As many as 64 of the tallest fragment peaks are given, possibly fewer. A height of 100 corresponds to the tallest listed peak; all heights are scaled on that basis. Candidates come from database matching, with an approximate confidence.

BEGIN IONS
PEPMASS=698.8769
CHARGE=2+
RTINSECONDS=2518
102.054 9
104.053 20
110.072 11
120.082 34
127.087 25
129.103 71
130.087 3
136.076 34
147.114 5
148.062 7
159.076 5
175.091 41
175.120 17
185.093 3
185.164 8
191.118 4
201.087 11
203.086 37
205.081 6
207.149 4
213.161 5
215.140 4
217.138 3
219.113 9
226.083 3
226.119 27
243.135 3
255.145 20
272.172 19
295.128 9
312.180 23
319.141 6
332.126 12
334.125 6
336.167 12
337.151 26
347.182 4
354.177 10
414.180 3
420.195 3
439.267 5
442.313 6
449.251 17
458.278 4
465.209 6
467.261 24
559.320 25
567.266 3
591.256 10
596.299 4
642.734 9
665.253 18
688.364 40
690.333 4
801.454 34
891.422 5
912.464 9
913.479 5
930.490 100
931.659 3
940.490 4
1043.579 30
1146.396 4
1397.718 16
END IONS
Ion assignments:
* 175.120 = y1 +R
* 272.172 = y2 +P
* 458.278 = y4 +SV
* 559.320 = y5 +T
* 688.364 = y6 +E
* 801.454 = y7 +I
* 930.490 = y8 +E
* 1043.579 = y9 +I
* 226.083 = b2 +[Gln->pyro-Glu]-QN
* 354.177 = b3 +K
* 467.261 = b4 +I
* 596.299 = b5 +E
* 255.145 = y2-NH3
* 336.167 = b3-H2O
* 337.151 = b3-NH3
* 449.251 = b4-H2O
* 439.267 = a4
* 215.140 = IE-CO internal
* 243.135 = IE internal
* 102.054 = E immonium
Peptide call: [Gln->pyro-Glu]-QNKIEIETSVPR (0.99)
Molecular formula: C60H101N17O21; Calculated monoisotopic mass: 1395.7358 Da; Error: +2.5 ppm; Matched intensity: 43%; Backbone bonds with an ion: 9 of 11; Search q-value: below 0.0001; Order not shown by the fragments: Q1-N2, S9-V10

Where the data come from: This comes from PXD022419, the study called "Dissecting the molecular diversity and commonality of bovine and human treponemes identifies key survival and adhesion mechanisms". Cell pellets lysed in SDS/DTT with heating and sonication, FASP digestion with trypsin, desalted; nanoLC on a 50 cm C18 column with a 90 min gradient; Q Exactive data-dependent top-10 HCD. Conditions of this sample: material: cell pellet. Digestion of the proteins employed trypsin. Source instrument: Q Exactive.